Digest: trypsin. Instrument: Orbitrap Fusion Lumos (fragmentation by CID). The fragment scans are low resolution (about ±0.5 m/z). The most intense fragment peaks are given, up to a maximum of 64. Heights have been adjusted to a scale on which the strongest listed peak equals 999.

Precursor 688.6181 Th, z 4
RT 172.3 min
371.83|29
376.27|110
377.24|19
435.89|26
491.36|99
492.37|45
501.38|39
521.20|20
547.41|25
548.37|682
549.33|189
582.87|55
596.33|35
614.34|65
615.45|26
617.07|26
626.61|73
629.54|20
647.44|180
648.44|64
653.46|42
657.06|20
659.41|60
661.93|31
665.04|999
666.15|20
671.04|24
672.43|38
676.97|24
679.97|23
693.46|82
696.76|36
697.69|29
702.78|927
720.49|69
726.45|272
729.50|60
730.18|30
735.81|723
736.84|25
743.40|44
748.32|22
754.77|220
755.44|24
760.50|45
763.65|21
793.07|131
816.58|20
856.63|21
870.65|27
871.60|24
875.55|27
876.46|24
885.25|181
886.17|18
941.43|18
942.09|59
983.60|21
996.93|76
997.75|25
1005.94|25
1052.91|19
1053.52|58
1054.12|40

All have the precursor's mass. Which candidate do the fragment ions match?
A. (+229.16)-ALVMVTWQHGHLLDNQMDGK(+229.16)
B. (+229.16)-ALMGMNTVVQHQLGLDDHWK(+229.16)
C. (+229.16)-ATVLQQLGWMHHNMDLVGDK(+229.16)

C
Matched b and y ions: 8 for A, 4 for B and 29 for C.

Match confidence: firm, 99%
What each peak is: y1 = 376.27; y1 M+1 = 377.24; y2 = 491.36; b3 = 501.38; y3 = 548.37; y3 M+1 = 549.33; b4 = 614.34; b4 M+1 = 615.45; y4 = 647.44; y4 M+1 = 648.44; b15+++ = 665.04; b16+++ = 702.78; b17+++ = 735.81; y5 = 760.50; b19+++ = 793.07; b12++ = 816.58; y12++ = 856.63; b6 = 870.65; y6 = 875.55; y13++ = 885.25; b7 = 983.60